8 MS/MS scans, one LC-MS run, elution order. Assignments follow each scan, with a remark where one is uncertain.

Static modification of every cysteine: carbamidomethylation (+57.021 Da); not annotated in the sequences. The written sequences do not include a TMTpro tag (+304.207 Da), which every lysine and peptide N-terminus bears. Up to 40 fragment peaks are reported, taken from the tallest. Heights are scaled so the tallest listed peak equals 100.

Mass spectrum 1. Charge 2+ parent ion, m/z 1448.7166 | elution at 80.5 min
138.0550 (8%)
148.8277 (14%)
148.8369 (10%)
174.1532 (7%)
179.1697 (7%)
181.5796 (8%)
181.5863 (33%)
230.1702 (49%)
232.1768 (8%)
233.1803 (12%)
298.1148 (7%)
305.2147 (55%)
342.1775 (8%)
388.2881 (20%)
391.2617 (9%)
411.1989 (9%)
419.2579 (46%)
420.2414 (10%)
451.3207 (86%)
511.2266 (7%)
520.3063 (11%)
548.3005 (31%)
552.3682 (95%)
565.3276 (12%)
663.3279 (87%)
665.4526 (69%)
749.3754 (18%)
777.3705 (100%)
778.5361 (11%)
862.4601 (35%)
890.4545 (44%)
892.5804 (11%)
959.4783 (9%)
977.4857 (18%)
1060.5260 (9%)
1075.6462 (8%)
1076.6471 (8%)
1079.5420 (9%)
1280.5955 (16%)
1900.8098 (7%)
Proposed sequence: NEDNISTSDTQNVS[Phospho]NNIITK via the M+1 peak
P(correct): 0.95
Mods: phosphorylation on S14; Calculated mass: 2894.4156 Da; Intensity explained: 77%; Backbone bonds with an ion: 12 of 19; Observed mass: 2895.419 Da (M+1 peak); Order taken from the database: T7-D9, T10-N15
Peak assignments: 305.2147 -> whole tag, 342.1775 -> internal QNV, 391.2617 -> a1, 419.2579 -> b1, 451.3207 -> y1, 520.3063 -> a2, 548.3005 -> b2, 552.3682 -> y2, 663.3279 -> b3, 665.4526 -> y3, 749.3754 -> a4, 777.3705 -> b4, 778.5361 -> y4, 862.4601 -> a5, 890.4545 -> b5, 892.5804 -> y5, 959.4783 -> b6-H2O, 977.4857 -> b6, 1060.5260 -> b7-H2O, 1075.6462 -> y7-H3PO4, 1076.6471 -> y7-H3PO4 isotope, 1280.5955 -> b9

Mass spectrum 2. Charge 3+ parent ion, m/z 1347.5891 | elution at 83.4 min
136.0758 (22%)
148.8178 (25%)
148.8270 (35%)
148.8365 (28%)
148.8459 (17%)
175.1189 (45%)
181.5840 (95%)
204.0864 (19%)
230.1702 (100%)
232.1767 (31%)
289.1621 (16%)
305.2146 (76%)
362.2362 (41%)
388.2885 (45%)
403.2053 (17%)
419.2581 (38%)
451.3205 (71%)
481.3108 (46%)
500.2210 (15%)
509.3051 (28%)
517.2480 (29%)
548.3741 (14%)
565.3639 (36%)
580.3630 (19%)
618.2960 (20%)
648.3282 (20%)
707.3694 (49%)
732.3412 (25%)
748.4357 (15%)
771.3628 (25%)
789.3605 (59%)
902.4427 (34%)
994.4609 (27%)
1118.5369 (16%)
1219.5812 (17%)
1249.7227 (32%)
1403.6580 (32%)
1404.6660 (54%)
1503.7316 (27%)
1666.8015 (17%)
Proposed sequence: GFM[Oxidation]DGS[Phospho]S[Phospho]KGSNDENYYVGQTN[Deamidated]TIGNTNNNR via the M+1 peak
P(correct): 0.45
Alternative assignments: GFM[Oxidation]DGS[Phospho]SKGS[Phospho]NDENYYVGQTNTIGNTNNNR via the M+2 peak (0.05); GFM[Oxidation]DGS[Phospho]S[Phospho]KGSNDENYYVGQTNTIGNTNNNR via the M+2 peak (0.05); GFM[Oxidation]DGSS[Phospho]KGS[Phospho]NDENYYVGQTNTIGNTNNNR via the M+2 peak (0.05)
Observed mass: 4039.745 Da (M+1 peak)
Peak assignments for the leading candidate: 136.0758 -> imm(Y), 175.1189 -> y1, 289.1621 -> y2, 305.2146 -> whole tag, 362.2362 -> b1, 403.2053 -> y3, 481.3108 -> a2, 500.2210 -> y4-NH3, 509.3051 -> b2, 517.2480 -> y4, 618.2960 -> y5, 707.3694 -> b4-CH4SO, 732.3412 -> y6, 771.3628 -> b4, 789.3605 -> y7, 902.4427 -> y8, 1219.5812 -> y11, 1503.7316 -> y14

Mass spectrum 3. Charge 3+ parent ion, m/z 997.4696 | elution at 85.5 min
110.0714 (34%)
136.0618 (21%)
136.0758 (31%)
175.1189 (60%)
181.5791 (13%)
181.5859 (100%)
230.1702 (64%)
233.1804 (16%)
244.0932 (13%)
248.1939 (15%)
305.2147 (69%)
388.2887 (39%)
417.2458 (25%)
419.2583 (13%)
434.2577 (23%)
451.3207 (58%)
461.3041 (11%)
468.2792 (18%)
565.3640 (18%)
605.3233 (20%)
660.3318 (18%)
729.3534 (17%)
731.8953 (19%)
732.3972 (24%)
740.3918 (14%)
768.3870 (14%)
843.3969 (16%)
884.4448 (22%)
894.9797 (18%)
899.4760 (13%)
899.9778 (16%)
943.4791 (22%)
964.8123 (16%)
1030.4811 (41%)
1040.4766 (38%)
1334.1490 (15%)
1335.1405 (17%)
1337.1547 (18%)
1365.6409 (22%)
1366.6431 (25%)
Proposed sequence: EGNYFDKPLDNM[Oxidation]NS[Phospho]NELER via the M+1 peak
P(correct): 0.98
Mods: oxidation on M12 and phosphorylation on S14; Calculated mass: 2988.3822 Da; Intensity explained: 37%; Backbone bonds with an ion: 8 of 18; Observed mass: 2989.387 Da (M+1 peak); Order taken from the database: G2-N3, F5-D6, P8-S14, N15-E16, L17-E18
Peak assignments: 136.0758 -> imm(Y), 175.1189 -> y1, 305.2147 -> whole tag, 417.2458 -> y3, 434.2577 -> b1, 605.3233 -> b3, 660.3318 -> y5, 729.3534 -> y6-H3PO4, 731.8953 -> b7^2, 732.3972 -> b7^2 isotope, 740.3918 -> a4, 768.3870 -> b4, 843.3969 -> y7-H3PO4, 1030.4811 -> b6

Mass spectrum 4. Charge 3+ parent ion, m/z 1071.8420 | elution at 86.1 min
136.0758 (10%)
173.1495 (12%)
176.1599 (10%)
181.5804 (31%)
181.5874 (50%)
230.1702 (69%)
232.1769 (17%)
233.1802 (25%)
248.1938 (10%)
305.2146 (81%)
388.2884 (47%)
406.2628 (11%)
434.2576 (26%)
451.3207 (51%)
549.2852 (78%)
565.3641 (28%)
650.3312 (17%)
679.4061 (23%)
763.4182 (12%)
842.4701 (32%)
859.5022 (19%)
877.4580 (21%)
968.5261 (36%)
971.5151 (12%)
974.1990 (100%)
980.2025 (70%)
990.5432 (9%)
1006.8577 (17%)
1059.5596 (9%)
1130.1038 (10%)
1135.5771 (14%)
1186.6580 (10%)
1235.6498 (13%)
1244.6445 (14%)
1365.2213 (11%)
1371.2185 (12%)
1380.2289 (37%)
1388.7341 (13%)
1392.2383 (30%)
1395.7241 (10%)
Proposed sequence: EDTLNLS[Phospho]RKS[Phospho]S[Phospho]YEYNNK
P(correct): 0.50
Alternative assignments: EDTLNLS[Phospho]RKS[Phospho]SY[Phospho]EYNNK (0.20); EDTLNLS[Phospho]RKSS[Phospho]Y[Phospho]EYNNK (0.15); EDTLNLSRKS[Phospho]S[Phospho]Y[Phospho]EYNNK (0.15)
Positional isomers that this scan does not fully resolve.
Observed mass: 3212.504 Da
Peak assignments for the leading candidate: 136.0758 -> imm(Y), 305.2146 -> whole tag, 406.2628 -> a1, 434.2576 -> b1, 451.3207 -> y1, 549.2852 -> b2, 565.3641 -> y2, 650.3312 -> b3, 679.4061 -> y3, 763.4182 -> b4, 842.4701 -> y4, 877.4580 -> b5, 971.5151 -> y5, 990.5432 -> b6, 1059.5596 -> b7-H3PO4

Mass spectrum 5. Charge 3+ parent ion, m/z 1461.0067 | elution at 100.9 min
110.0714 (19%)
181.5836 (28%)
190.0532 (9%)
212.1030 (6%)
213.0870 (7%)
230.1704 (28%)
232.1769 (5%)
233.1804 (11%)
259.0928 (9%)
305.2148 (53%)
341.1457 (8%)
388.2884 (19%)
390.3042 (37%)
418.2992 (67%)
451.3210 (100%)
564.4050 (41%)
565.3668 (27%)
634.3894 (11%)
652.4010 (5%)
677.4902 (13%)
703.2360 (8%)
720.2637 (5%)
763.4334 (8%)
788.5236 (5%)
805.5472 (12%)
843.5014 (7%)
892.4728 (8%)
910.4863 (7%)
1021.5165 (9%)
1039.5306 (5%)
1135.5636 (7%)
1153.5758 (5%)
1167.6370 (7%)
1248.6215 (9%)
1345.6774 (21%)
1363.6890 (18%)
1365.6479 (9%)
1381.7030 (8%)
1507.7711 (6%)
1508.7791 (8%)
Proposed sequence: IFSEEENT[Phospho]EVESAENNHTNSLNPNESCDQIIK via the M+1 peak
P(correct): 0.25
Alternative assignments: IFSEEENTEVESAENNHTNS[Phospho]LNPNESCDQIIK via the M+1 peak (0.20); IFSEEENTEVES[Phospho]AENNHTNSLNPNESCDQIIK via the M+1 peak (0.15); IFSEEENTEVESAENNHT[Phospho]NSLNPNESCDQIIK via the M+1 peak (0.10)
Positional isomers that this scan does not fully resolve.
Observed mass: 4379.998 Da (M+1 peak)
Peak assignments for the leading candidate: 110.0714 -> imm(H), 212.1030 -> internal NP, 259.0928 -> internal EE, 305.2148 -> whole tag, 341.1457 -> internal PNE, 390.3042 -> a1, 418.2992 -> b1, 451.3210 -> y1, 564.4050 -> y2, 565.3668 -> b2, 634.3894 -> b3-H2O, 652.4010 -> b3, 677.4902 -> y3, 703.2360 -> internal PNESCD, 763.4334 -> b4-H2O, 788.5236 -> y4-NH3, 805.5472 -> y4, 892.4728 -> b5-H2O, 910.4863 -> b5, 1021.5165 -> b6-H2O, 1039.5306 -> b6, 1135.5636 -> b7-H2O, 1153.5758 -> b7, 1167.6370 -> y7, 1365.6479 -> b9-H3PO4, 1507.7711 -> y10, 1508.7791 -> y10 isotope

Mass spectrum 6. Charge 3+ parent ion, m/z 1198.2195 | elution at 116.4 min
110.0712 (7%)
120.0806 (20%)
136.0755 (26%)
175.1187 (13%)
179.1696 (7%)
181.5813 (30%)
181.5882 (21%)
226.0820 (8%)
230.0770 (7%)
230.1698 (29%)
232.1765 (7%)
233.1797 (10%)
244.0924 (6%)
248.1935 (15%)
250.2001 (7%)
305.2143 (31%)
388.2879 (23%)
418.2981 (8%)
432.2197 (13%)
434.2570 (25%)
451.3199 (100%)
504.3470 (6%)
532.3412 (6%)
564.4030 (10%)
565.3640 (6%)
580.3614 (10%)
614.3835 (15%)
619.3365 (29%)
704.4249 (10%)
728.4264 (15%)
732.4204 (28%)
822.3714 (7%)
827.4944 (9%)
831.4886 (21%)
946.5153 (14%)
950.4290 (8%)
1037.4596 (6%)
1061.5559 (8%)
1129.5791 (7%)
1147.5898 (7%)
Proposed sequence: EANIVDNSIMS[Phospho]NNENDDVENYVNYK via the M+1 peak
P(correct): 0.50
Alternative assignments: EANIVDNSIMSNNENDDVENY[Phospho]VNYK via the M+1 peak (0.20); EANIVDNS[Phospho]IMSNNENDDVENYVNYK via the M+1 peak (0.05)
Positional isomers that this scan does not fully resolve.
Observed mass: 3591.637 Da (M+1 peak)
Peak assignments for the leading candidate: 136.0755 -> imm(Y), 226.0820 -> internal NE-H2O, 230.0770 -> internal DN, 244.0924 -> internal NE, 305.2143 -> whole tag, 434.2570 -> b1, 451.3199 -> y1, 614.3835 -> y2, 619.3365 -> b3, 704.4249 -> a4, 728.4264 -> y3, 732.4204 -> b4, 827.4944 -> y4, 831.4886 -> b5, 946.5153 -> b6, 1129.5791 -> b8-H2O, 1147.5898 -> b8

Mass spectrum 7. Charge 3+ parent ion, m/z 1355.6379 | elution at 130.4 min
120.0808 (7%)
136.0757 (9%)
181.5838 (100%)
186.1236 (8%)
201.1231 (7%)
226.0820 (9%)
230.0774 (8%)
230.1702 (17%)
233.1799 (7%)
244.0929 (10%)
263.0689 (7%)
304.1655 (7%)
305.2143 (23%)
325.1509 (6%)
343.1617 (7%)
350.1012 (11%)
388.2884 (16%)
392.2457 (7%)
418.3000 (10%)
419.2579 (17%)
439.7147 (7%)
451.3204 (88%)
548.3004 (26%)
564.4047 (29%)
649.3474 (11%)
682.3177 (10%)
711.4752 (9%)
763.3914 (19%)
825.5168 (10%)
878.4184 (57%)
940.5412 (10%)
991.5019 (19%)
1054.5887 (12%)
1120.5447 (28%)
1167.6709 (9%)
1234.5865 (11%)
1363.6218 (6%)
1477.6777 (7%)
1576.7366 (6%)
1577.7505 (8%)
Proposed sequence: NETNDLENENVVTSM[Oxidation]DVS[Phospho]YENVLNDNFIK via the M+1 peak
P(correct): 0.35
Alternative assignments: NETNDLENENVVTS[Phospho]M[Oxidation]DVSYENVLNDNFIK via the M+1 peak (0.35); NETNDLENENVVT[Phospho]SM[Oxidation]DVSYENVLNDNFIK via the M+1 peak (0.15); NETNDLENENVVTSM[Oxidation]DVSY[Phospho]ENVLNDNFIK via the M+1 peak (0.15)
Positional isomers that this scan does not fully resolve.
Observed mass: 4063.892 Da (M+1 peak)
Peak assignments for the leading candidate: 120.0808 -> imm(F), 136.0757 -> imm(Y), 201.1231 -> internal VT, 226.0820 -> internal EN-H2O, 230.0774 -> internal ND, 244.0929 -> internal EN, 263.0689 -> internal M[Oxidation]D, 305.2143 -> whole tag, 343.1617 -> internal NDL, 350.1012 -> internal SM[Oxidation]D, 419.2579 -> b1, 451.3204 -> y1, 548.3004 -> b2, 564.4047 -> y2, 649.3474 -> b3, 711.4752 -> y3, 763.3914 -> b4, 825.5168 -> y4, 878.4184 -> b5, 940.5412 -> y5, 991.5019 -> b6, 1054.5887 -> y6, 1120.5447 -> b7, 1167.6709 -> y7, 1234.5865 -> b8, 1363.6218 -> b9, 1477.6777 -> b10, 1576.7366 -> b11, 1577.7505 -> b11 isotope

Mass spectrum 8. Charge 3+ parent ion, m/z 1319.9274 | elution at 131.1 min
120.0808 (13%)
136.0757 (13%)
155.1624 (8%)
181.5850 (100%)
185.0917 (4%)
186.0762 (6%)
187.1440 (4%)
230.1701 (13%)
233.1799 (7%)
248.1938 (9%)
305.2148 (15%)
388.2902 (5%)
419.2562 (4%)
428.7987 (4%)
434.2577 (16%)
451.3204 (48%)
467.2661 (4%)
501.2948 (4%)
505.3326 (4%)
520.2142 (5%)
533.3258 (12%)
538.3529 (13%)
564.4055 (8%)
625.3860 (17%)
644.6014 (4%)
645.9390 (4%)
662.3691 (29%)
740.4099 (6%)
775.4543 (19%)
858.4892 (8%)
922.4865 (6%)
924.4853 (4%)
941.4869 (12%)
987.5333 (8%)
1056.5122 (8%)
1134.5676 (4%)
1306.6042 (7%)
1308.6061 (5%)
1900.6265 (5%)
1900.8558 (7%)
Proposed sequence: EVELM[Oxidation]ET[Phospho]IENLSDDIGSNNFSYDSNDSSK via the M+1 peak
P(correct): 0.25
Alternative assignments: EVELM[Oxidation]ET[Phospho]IENLSDDIGSN[Deamidated]NFSYDSNDSSK (0.15); EVELM[Oxidation]ET[Phospho]IEN[Deamidated]LSDDIGSNNFSYDSNDSSK (0.15); EVELM[Oxidation]ETIENLS[Phospho]DDIGSNNFSYDSNDSSK via the M+1 peak (0.10)
Observed mass: 3956.760 Da (M+1 peak)
Peak assignments for the leading candidate: 120.0808 -> imm(F), 136.0757 -> imm(Y), 305.2148 -> whole tag, 434.2577 -> b1, 451.3204 -> y1, 505.3326 -> a2, 533.3258 -> b2, 538.3529 -> y2, 625.3860 -> y3, 662.3691 -> b3, 740.4099 -> y4, 775.4543 -> b4, 858.4892 -> b5-CH4SO, 922.4865 -> b5, 941.4869 -> y6, 987.5333 -> b6-CH4SO, 1056.5122 -> y7, 1134.5676 -> b7-H3PO4, 1306.6042 -> y9

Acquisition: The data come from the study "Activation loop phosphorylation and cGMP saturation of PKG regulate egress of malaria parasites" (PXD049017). Species of origin: Plasmodium falciparum 3D7. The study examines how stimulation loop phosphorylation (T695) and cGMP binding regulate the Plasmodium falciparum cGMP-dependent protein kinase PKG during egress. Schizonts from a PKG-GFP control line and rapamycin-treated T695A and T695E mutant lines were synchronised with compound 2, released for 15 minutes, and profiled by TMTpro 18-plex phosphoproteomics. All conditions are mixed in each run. Experimental condition: strain: 3D7; material: schizonts; treatment: compound 2 for 2 h then washout for 15 min; extract: phosphopeptides (SMOAC TiO2 and Fe-NTA), high pH reversed-phase fraction; tmt mix: PKG-GFP control, pkg T695A and pkg T695E lines (rapamycin treated), 3 biological x 2 technical replicates; fraction: 4. The sample was digested using trypsin. MS/MS on Orbitrap Eclipse, fragmentation by HCD.